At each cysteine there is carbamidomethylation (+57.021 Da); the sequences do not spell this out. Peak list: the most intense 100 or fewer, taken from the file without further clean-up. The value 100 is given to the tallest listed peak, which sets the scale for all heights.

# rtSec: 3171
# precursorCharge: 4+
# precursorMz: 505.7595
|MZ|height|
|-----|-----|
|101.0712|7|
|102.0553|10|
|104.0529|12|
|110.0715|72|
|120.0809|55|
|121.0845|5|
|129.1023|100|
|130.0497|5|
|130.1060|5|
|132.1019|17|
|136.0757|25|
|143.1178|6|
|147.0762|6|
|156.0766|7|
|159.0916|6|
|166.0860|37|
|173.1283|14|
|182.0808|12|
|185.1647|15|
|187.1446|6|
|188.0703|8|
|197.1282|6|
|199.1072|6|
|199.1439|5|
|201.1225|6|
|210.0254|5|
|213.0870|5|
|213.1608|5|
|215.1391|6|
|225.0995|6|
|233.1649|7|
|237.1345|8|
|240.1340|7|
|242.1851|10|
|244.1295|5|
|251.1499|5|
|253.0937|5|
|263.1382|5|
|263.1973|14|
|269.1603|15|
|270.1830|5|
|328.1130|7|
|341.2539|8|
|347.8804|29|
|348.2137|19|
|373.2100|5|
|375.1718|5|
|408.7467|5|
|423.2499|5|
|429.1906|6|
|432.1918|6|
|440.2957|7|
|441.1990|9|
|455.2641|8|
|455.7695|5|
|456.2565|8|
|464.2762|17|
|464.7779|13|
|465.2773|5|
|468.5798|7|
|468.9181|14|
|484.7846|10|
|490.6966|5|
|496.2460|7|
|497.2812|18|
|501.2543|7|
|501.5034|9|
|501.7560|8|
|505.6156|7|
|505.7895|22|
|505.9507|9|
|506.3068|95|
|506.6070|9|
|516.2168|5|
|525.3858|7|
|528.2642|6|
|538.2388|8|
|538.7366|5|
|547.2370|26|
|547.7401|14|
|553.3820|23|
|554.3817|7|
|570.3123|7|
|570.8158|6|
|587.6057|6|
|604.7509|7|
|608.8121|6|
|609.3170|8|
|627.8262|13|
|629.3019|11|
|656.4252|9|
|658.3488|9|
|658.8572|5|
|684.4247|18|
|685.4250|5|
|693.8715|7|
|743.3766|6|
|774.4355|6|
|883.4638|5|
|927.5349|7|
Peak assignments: 132.1019 [y1 +L], 269.1603 [y2 +H], 429.1906 [y3 +C], 528.2642 [y4 +V], 629.3019 [y5 +T], 441.1990 [y7^2+ +DH], 547.2370 [y9^2+ +PD], 604.7509 [y10^2+ +D], 213.1608 [b2 +VI], 440.2957 [b4 +RA], 553.3820 [b5 +I], 684.4247 [b6 +M], 927.5349 [b8 +KD], 464.2762 [b8^2+], 570.3123 [b10^2+ +PD], 627.8262 [b11^2+ +D], 251.1499 [y2-18], 432.1918 [y7-18^2+], 538.2388 [y9-18^2+], 455.2641 [b8-18^2+], 185.1647 [a2], 525.3858 [a5], 656.4252 [a6], 501.2543 [parent-18^4+], 501.5034 [parent-17^4+], 328.1130 [internal DPD], 375.1718 [internal MKD], 104.0529 [immonium M], 110.0715 [immonium H], 455.7695 [b8-18^2+ isotope], 464.7779 [b8^2+ isotope], 465.2773 [b8^2+ 2nd isotope], 501.7560 [parent-17^4+ isotope], 538.7366 [y9-18^2+ isotope], 547.7401 [y9^2+ isotope], 554.3817 [b5 isotope], 570.8158 [b10^2+ isotope], 685.4250 [b6 isotope]
Matches:
1. VIRAIMKDPDDHTVCHL 99%
Calculated monoisotopic mass: 2019.0030 Da; Precursor error: +2.9 ppm; Intensity explained: 36%; Bond coverage: 13 of 16; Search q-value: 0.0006; Source protein: NADH-cytochrome b5 reductase 3 (CYB5R3, P00387); Position in protein: 190-206; Organism: Homo sapiens; Observed mass: 2019.009 Da; Peptide ends: one end was not made by the enzyme; Order not fixed by the main ion series: V1-I2, R3-A4, P9-D10

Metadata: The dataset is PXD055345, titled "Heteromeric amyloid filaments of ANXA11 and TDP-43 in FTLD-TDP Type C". Taxonomy: Homo sapiens. Conditions of this sample: material: prefrontal cortex, sarkosyl-insoluble filament extract; clinical group: FTLD-TDP type C; extract: sarkosyl-insoluble, chymotrypsin digest; fraction: 4. The peptides come from proteins digested with chymotrypsin. Fragmentation by HCD; spectra measured on Q Exactive Plus.